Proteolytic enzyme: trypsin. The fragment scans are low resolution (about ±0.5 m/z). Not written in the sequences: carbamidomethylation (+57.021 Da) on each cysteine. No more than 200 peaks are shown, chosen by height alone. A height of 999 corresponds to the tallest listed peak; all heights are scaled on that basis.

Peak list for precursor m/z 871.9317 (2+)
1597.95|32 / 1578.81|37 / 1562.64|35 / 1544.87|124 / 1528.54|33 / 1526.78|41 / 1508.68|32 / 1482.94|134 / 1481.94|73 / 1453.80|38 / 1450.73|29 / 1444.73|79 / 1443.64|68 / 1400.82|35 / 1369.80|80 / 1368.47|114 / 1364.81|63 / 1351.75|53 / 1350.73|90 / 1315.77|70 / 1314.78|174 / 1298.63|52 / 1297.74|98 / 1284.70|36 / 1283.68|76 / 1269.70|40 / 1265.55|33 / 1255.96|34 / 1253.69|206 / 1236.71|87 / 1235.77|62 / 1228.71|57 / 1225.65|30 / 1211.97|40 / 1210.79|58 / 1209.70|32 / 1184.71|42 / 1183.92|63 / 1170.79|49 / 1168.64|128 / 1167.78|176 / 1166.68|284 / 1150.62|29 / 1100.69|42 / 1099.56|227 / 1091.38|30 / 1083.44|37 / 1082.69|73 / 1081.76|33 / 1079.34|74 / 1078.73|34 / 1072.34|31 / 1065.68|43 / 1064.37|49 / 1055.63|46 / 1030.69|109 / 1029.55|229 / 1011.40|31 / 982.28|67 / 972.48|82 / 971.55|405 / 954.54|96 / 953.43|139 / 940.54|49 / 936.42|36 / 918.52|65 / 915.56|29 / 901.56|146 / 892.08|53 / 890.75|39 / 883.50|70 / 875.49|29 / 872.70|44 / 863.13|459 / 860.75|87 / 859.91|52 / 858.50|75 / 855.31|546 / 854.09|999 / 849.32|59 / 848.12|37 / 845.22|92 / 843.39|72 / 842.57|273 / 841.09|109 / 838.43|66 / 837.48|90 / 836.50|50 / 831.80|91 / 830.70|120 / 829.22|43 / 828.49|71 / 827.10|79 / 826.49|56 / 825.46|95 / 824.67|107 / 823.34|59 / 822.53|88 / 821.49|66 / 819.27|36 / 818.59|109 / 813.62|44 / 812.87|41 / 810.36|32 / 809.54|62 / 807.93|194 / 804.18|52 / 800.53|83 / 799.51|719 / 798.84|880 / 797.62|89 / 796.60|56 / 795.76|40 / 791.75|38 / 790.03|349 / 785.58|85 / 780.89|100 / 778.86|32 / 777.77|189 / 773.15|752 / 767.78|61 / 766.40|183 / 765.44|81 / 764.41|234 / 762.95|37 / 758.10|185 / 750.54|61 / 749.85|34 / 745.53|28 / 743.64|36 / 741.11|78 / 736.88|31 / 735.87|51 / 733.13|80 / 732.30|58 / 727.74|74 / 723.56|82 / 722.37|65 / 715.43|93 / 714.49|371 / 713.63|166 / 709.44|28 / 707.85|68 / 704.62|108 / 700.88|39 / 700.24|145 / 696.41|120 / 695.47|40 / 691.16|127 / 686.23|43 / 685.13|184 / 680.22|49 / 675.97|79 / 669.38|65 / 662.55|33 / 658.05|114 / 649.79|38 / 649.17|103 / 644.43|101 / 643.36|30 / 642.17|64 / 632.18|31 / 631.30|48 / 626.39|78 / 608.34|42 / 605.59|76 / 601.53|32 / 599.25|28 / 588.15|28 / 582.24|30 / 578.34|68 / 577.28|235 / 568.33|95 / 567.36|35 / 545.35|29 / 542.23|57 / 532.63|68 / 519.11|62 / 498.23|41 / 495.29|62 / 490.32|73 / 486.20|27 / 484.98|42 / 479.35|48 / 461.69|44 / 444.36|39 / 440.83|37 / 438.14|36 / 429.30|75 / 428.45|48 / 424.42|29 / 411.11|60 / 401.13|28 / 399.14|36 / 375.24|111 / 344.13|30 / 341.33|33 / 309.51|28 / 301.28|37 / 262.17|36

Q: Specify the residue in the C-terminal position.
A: Lysine (K).

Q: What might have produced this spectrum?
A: {"VVTESQKEQHSDLDK": "almost certain"}

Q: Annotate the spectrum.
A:
b14(2+): 798.84
y13(2+): 773.15
precursor-18(2+): 863.13
y8: 971.55
y6: 714.49
b10: 1166.68
y7: 842.57
y5: 577.28
b9: 1029.55
y9: 1099.56
b11: 1253.69
b12(2+): 685.13
b10 iso1: 1167.78
y11: 1314.78
b8: 901.56
y8-18: 953.43
y13: 1544.87
y6-18: 696.41
y11(2+): 658.05
y3: 375.24
b9 iso1: 1030.69
b6: 644.43
y11-17: 1297.74
y8-18 iso1: 954.54
y6 iso1: 715.43
b12-18: 1350.73
y14(2+): 822.53
b11-17: 1236.71
y8 iso1: 972.48
b6-18: 626.39
b4: 429.30
b13: 1481.94
y4: 490.32
y7 iso1: 843.39
b8-18: 883.50
y11 iso1: 1315.77
y5 iso1: 578.34
b11-18: 1235.77
y11-17 iso1: 1298.63
y9 iso1: 1100.69
y13-18: 1526.78
b14-18: 1578.81
y2: 262.17
y10-18: 1209.70

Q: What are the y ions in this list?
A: y2, y3, y4, y5, y6, y7, y8, y9, y11, y13 and y14.

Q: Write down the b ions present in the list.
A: b4, b6, b8, b9, b10, b11, b12, b13 and b14.